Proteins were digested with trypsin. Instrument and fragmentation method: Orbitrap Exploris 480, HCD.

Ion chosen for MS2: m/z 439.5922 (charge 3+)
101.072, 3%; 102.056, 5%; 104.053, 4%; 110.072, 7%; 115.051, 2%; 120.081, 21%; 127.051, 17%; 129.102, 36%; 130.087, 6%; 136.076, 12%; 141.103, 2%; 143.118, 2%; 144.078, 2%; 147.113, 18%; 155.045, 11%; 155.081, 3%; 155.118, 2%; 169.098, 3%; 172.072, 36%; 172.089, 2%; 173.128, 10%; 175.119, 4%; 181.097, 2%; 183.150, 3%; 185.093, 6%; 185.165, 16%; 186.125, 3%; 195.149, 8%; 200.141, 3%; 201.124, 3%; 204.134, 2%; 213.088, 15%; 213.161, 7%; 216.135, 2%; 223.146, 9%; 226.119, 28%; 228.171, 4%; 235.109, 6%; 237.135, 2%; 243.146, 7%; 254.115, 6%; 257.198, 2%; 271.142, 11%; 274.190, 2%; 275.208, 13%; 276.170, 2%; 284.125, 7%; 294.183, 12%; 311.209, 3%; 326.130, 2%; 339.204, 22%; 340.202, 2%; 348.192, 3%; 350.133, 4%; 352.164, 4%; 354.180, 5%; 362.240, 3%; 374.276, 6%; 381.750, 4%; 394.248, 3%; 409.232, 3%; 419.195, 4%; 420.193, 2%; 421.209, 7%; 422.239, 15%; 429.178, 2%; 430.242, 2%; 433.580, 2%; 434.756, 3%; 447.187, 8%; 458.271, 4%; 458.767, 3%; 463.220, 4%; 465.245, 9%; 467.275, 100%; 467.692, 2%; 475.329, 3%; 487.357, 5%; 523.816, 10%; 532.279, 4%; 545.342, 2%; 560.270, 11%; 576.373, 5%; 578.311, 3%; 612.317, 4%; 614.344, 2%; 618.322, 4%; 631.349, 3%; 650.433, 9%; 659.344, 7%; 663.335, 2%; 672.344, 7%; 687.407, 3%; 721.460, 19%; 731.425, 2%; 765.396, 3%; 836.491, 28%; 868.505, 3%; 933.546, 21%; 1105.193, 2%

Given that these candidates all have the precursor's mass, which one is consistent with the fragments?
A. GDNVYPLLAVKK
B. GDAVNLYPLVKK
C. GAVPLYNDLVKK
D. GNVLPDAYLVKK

(D)

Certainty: almost certain
Ion assignments: 129.102 -> y1-18 | 130.087 -> y1-17 | 136.076 -> immonium Y | 144.078 -> a2 | 147.113 -> y1 | 155.045 -> b2-17 | 172.072 -> b2 | 185.093 -> int. PD-28 | 185.165 -> int. VL-28 | 213.088 -> int. PD | 213.161 -> int. VL | 228.171 -> int. VK | 235.109 -> int. AY | 243.146 -> a3 | 254.115 -> b3-17 | 257.198 -> y2-18 | 271.142 -> b3 | 275.208 -> y2 | 284.125 -> int. PDA | 348.192 -> int. AYL | 350.133 -> int. DAY | 374.276 -> y3 | 447.187 -> int. PDAY | 458.271 -> y8-18^2+ | 458.767 -> y8-17^2+ | 463.220 -> int. DAYL | 467.275 -> y8^2+ | 487.357 -> y4 | 523.816 -> y9^2+ | 560.270 -> int. PDAYL | 650.433 -> y5 | 659.344 -> int. PDAYLV | 721.460 -> y6 | 836.491 -> y7 | 933.546 -> y8